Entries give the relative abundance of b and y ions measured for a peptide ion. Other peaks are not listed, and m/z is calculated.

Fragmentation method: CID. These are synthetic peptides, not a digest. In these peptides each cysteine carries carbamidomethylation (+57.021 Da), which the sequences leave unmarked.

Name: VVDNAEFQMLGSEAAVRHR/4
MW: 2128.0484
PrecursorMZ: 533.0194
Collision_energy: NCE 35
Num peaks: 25
199.144 2 b2
314.171 2 b3
355.214 1 y6^2
365.872 9 y10^3
409.552 10 y11^3
419.736 3 y7^2
428.214 1 b4
463.252 9 y8^2
491.762 100 y9^2
499.251 2 b5
501.261 7 y13^3
548.305 36 y10^2
567.955 2 y15^3
605.969 2 y16^3
613.825 31 y11^2
628.294 12 b6
638.385 3 y5
644.311 38 y17^3
677.854 9 y12^2
751.388 7 y13^2
775.362 2 b7
815.910 2 y14^2
851.428 2 y15^2
903.421 13 b8
1034.461 16 b9

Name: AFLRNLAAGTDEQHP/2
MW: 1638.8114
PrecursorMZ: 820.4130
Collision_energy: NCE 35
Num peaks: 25
488.298 1 b4
510.231 7 y4
576.768 4 y11^2
602.341 4 b5
625.258 2 y5
630.323 2 b12^2
694.352 6 b13^2
711.360 5 y13^2
715.425 10 b6
726.305 4 y6
762.881 100 b14^2
783.327 9 y7
784.894 3 y14^2
786.462 18 b7
854.364 7 y8
857.499 15 b8
914.521 4 b9
925.401 2 y9
1015.568 4 b10
1038.485 3 y10
1130.595 27 b11
1152.528 2 y11
1259.638 15 b12
1387.696 53 b13
1524.755 2 b14

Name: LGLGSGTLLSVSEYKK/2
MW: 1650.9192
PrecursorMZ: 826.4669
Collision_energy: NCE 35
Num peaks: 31
275.208 3 y2
284.197 8 b3
341.218 5 b4
428.250 3 b5
438.271 18 y3
485.272 10 b6
533.811 3 y9^2
567.314 13 y4
584.335 8 y10^2
586.320 10 b7
612.845 5 y11^2
654.346 56 y5
656.361 18 y12^2
684.872 69 y13^2
699.404 26 b8
741.414 69 y14^2
753.414 59 y6
769.925 44 y15^2
812.488 28 b9
840.446 100 y7
899.520 5 b10
953.530 90 y8
998.588 3 b11
1066.614 41 y9
1167.662 21 y10
1214.663 8 b13
1224.683 54 y11
1311.715 18 y12
1368.737 28 y13
1377.726 15 b14
1505.821 15 b15

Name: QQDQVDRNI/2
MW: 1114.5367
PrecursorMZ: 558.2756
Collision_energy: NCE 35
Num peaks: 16
246.145 11 y2
257.124 8 b2
372.151 10 b3
402.246 35 y3
430.217 5 y7^2
435.707 2 b7^2
492.728 22 b8^2
494.246 6 y8^2
500.210 8 b4
517.273 100 y4
599.278 6 b5
616.341 42 y5
714.305 6 b6
744.400 12 y6
859.427 29 y7
870.406 6 b7

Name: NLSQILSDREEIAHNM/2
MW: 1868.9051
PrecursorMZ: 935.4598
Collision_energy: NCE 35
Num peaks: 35
401.160 13 y3
443.225 3 b4
472.197 12 y4
500.237 2 y8^2
514.280 3 b9^2
556.309 6 b5
557.751 1 y9^2
578.801 5 b10^2
585.281 6 y5
601.267 2 y10^2
643.323 4 b11^2
657.809 11 y11^2
669.393 5 b6
699.865 5 b12^2
714.324 3 y6
735.383 8 b13^2
756.425 1 b7
778.380 3 y13^2
803.913 30 b14^2
821.896 17 y14^2
843.367 12 y7
860.934 49 b15^2
871.452 100 b8
878.438 5 y15^2
999.468 16 y8
1027.553 3 b9
1114.495 4 y9
1156.596 7 b10
1201.527 12 y10
1285.638 19 b11
1314.611 11 y11
1398.722 33 b12
1427.695 4 y12
1469.759 38 b13
1606.818 5 b14

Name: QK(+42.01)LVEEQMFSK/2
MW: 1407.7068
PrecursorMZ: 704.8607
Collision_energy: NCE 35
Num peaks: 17
234.145 5 y2
299.171 6 b2
381.213 11 y3
412.255 6 b3
511.324 4 b4
512.254 14 y4
555.779 3 y9^2
640.312 19 y5
769.409 35 b6
897.468 3 b7
898.398 100 y7
997.466 49 y8
1028.508 2 b8
1110.550 43 y9
1175.577 3 b9
1262.609 2 b10
1280.656 1 y10

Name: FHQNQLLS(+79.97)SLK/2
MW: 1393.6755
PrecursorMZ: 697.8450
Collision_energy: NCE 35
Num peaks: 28
260.197 4 y2
285.135 100 b2
314.159 3 y5^2
328.151 3 b5^2
347.229 16 y3
370.701 8 y6^2
384.693 2 b6^2
413.193 31 b3
434.731 3 y7^2
441.235 4 b7^2
491.752 9 y8^2
514.227 26 y4
524.734 55 b8^2
527.236 13 b4
555.781 7 y9^2
568.250 2 b9^2
624.792 29 b10^2
627.311 11 y5
655.295 38 b5
740.395 9 y6
768.379 24 b6
868.454 5 y7
881.463 32 b7
982.497 23 y8
1048.461 2 b8
1110.555 9 y9
1247.614 3 y10
1248.577 8 b10